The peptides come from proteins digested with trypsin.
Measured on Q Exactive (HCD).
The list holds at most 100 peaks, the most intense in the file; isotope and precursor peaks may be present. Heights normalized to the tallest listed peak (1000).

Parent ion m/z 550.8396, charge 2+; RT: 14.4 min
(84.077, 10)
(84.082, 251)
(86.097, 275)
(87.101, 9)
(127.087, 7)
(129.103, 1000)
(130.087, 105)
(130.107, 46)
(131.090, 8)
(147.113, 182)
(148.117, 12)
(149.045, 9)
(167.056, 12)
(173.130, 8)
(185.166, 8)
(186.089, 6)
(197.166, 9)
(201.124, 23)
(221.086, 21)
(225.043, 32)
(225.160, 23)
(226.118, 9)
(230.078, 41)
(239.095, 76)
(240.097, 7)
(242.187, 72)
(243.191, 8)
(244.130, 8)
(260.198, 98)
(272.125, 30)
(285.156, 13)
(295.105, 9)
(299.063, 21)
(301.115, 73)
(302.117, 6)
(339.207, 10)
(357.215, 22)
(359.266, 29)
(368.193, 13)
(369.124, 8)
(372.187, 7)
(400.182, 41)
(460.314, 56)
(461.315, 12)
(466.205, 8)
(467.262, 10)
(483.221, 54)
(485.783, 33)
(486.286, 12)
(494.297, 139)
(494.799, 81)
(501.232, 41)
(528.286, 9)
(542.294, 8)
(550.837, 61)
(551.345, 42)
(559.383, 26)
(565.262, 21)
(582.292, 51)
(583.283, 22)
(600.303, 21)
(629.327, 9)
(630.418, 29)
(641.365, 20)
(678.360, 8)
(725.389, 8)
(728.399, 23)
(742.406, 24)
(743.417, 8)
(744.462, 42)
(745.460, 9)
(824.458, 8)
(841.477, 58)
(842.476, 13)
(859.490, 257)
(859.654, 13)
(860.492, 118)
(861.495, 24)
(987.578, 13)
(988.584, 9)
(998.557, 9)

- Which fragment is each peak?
  147.113,y1 +K
260.198,y2 +I
359.266,y3 +V
460.314,y4 +T
559.383,y5 +V
630.418,y6 +A
744.462,y7 +N
859.490,y8 +D
987.578,y9 +K
494.297,y9(2+)
242.187,b2 +LK
357.215,b3 +D
542.294,b5 +NA
641.365,b6 +V
742.406,b7 +T
841.477,b8 +V
129.103,y1-H2O
130.087,y1-NH3
485.783,y9-NH3(2+)
225.160,b2-NH3
339.207,b3-H2O
725.389,b7-NH3
824.458,b8-NH3
550.837,precursor(2+)
173.130,int. VT-CO
186.089,int. NA
201.124,int. VT
230.078,int. DN
244.130,int. KD
285.156,int. NAV
301.115,int. DNA
400.182,int. DNAV
84.082,imm. K-NH3
86.097,imm. L/I
87.101,imm. L/I iso1
130.107,y1-H2O iso1
131.090,y1-NH3 iso1
148.117,y1 iso1
243.191,b2 iso1
302.117,int. DNA iso1
461.315,y4 iso1
486.286,y9-NH3(2+) iso1
494.799,y9(2+) iso1
745.460,y7 iso1
842.476,b8 iso1
860.492,y8 iso1
861.495,y8 iso2
988.584,y9 iso1

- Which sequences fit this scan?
  LKDNAVTVIK
Estimated probability: 0.99
Other contenders: n/a

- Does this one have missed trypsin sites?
  n = 1; after K2.

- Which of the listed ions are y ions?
  y1, y2, y3, y4, y5, y6, y7, y8 and y9.

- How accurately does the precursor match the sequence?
  The calculated m/z comes out at 550.8373, for an error of +4.1 ppm.

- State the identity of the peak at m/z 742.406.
  The peak at m/z 742.406 is the ion b7, which here means the first 7 residues (LKDNAVT), charge 1+.